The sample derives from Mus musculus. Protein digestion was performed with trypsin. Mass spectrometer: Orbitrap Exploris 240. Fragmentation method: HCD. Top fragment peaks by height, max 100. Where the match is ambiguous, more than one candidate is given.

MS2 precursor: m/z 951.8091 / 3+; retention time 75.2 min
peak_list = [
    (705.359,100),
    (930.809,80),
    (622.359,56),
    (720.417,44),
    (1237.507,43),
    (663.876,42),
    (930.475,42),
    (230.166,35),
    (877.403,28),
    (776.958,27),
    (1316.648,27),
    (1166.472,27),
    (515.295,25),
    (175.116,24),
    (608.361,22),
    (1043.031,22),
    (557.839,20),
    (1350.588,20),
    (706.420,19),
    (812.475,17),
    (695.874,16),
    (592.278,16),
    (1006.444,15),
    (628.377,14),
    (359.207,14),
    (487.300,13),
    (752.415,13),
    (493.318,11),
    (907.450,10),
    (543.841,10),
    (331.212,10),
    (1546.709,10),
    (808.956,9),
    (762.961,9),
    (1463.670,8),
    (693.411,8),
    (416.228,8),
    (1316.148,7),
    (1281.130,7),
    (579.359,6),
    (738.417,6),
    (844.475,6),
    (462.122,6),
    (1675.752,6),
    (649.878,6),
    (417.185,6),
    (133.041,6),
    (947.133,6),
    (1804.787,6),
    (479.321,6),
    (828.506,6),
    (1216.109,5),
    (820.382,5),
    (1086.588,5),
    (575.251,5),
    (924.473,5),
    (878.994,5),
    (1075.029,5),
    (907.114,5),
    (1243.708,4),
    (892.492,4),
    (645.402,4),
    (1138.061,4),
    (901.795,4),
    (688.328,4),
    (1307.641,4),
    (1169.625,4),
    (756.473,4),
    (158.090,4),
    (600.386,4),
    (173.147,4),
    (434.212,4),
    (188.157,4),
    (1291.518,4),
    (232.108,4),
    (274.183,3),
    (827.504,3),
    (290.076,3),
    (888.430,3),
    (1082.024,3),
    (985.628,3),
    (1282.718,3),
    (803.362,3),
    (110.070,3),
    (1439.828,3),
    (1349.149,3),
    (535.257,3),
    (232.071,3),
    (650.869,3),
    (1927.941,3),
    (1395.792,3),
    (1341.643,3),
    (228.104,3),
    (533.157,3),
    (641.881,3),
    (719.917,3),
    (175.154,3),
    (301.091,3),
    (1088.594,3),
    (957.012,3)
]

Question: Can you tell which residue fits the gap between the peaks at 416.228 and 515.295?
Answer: The distance between the peaks is 99.067, which fits the residue mass of valine (V), 99.068.

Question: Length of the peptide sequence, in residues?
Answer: 21 residues long.

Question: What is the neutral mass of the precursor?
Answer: 2852.405 Da; that is (m/z − 1.00728) times 3.

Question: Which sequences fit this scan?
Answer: [TMT6plex]-EGVLK[TMT6plex]EEM[Oxidation]LLAC[Carbamidomethyl]EGDIGTC[Carbamidomethyl]VR, probability 99%

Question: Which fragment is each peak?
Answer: 133.041 (imm. C(cam)), 158.090 (y1-NH3), 175.116 (y1), 230.166 (cleaved tag), 232.071 (AC[Carbamidomethyl] internal), 274.183 (y2), 290.076 (C[Carbamidomethyl]E internal), 331.212 (a1), 359.207 (b1), 416.228 (b2), 417.185 (y3-NH3), 434.212 (y3), 462.122 (C[Carbamidomethyl]EGD internal), 487.300 (a3), 493.318 (b5++), 515.295 (b3), 535.257 (y4), 557.839 (b6++), 575.251 (y5-NH3), 592.278 (y5), 600.386 (a4), 622.359 (b7++), 628.377 (b4), 688.328 (y6-NH3), 695.874 (b8++), 705.359 (y6), 752.415 (b9++), 803.362 (y7-NH3), 808.956 (b10++), 820.382 (y7), 844.475 (b11++), 877.403 (y8), 930.475 (prec-CH4SO+++), 930.809 (prec-CH4SO+++ M+1), 985.628 (b5), 1006.444 (y9), 1075.029 (b15++), 1166.472 (y10), 1237.507 (y11), 1243.708 (b7), 1350.588 (y12), 1439.828 (b9-CH4SO), 1463.670 (y13), 1546.709 (y14-CH4SO), 1675.752 (y15-CH4SO), 1804.787 (y16-CH4SO)

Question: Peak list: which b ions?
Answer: b1, b2, b3, b4, b5, b6, b7, b8, b9, b10, b11 and b15.

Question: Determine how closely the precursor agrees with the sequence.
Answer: Calculated m/z: 951.8235; error: -15.2 ppm.

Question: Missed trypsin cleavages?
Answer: 1: after K5.

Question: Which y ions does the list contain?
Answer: y1, y2, y3, y4, y5, y6, y7, y8, y9, y10, y11, y12 and y13.